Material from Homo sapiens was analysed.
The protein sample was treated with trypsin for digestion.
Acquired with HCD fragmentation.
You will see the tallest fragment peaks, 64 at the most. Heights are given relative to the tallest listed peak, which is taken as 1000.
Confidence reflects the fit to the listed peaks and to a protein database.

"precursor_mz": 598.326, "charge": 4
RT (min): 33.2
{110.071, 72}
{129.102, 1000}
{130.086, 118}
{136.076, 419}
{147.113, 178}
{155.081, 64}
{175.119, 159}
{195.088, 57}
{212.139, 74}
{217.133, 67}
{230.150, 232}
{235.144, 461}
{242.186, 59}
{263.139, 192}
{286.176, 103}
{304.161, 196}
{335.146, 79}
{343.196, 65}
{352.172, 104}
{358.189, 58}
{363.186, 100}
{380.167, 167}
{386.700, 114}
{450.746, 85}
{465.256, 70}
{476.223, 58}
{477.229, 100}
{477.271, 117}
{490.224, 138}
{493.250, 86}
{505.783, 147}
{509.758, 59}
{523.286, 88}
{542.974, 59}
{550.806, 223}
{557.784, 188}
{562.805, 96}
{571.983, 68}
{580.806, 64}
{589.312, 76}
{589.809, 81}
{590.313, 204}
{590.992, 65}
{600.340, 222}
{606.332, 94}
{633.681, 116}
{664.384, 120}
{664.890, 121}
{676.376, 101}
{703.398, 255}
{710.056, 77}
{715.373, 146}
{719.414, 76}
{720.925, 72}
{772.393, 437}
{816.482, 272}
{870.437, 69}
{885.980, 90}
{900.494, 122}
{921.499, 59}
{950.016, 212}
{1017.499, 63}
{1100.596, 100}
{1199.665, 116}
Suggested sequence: VYTKGAGSGELKVTVKGPKGEER
Match confidence: 90%
Calculated mass: 2389.2965 Da; Intensity explained: 52%; Cleavages seen: 17 of 22; Species: Homo sapiens; Precursor neutral mass: 2389.275 Da
Interpreted peaks: y1+ 175.119, y2+ 304.161, y4+ 490.224, y6+ 715.373, y6++ 358.189, y7+ 772.393, y7++ 386.700, y8+ 900.494, y8++ 450.746, y10+ 1100.596, y10++ 550.806, y11+ 1199.665, y11++ 600.340, y12++ 664.384, y13++ 720.925, y15+++ 542.974, y16+++ 571.983, y17++ 885.980, y17+++ 590.992, y18++ 921.499, y19++ 950.016, y19+++ 633.681, y20+++ 676.376, y21+++ 710.056, b2+ 263.139, a2+ 235.144, GP internal 155.081, TK-H2O internal 212.139, TK internal 230.150, LK internal 242.186, immonium Y 136.076, y12++ 13C 664.890